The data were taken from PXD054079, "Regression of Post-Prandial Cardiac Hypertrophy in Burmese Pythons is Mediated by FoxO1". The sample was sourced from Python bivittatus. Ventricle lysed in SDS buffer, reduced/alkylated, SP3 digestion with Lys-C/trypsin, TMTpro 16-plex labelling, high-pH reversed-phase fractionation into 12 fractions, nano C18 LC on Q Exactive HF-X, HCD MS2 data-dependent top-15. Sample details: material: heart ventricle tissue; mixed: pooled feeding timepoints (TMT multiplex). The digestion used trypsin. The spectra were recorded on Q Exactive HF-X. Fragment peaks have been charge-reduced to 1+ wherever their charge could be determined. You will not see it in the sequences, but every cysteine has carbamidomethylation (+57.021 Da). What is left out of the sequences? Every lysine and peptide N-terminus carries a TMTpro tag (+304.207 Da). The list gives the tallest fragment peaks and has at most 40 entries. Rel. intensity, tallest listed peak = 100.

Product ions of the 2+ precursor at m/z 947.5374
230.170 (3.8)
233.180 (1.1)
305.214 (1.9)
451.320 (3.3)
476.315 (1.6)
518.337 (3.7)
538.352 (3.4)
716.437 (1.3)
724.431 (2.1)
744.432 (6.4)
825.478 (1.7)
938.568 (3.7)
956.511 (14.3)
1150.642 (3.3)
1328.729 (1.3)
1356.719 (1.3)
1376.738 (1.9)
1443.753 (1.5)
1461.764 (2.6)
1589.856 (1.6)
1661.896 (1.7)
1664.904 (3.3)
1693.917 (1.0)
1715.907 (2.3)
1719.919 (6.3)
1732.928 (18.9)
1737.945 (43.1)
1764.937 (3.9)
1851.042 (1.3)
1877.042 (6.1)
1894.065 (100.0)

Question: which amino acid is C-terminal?
K = lysine.

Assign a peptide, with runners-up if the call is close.
GRPEPDITWSK [very high]

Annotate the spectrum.
tag ion at 305.214; y(1)+ at 451.320; b(2)+ at 518.337; y(2)+ at 538.352; a(4)+ at 716.437; y(3)+ at 724.431; b(4)+ at 744.432; y(4)+ at 825.478; y(5)+ at 938.568; b(6)+ at 956.511; y(7)+ at 1150.642; a(9)+ at 1328.729; b(9)+ at 1356.719; y(9)+ at 1376.738; b(10)+ at 1443.753; precursor+ at 1894.065

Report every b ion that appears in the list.
b2, b4, b6, b9 and b10.

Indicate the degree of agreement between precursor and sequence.
The calculated m/z equals 947.5375; accordingly, the error equals -0.2 ppm.

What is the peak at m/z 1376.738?
Ion: y(9)+. m/z: 1376.738. Corresponds to the last 9 residues (PEPDITWSK), charge 1+.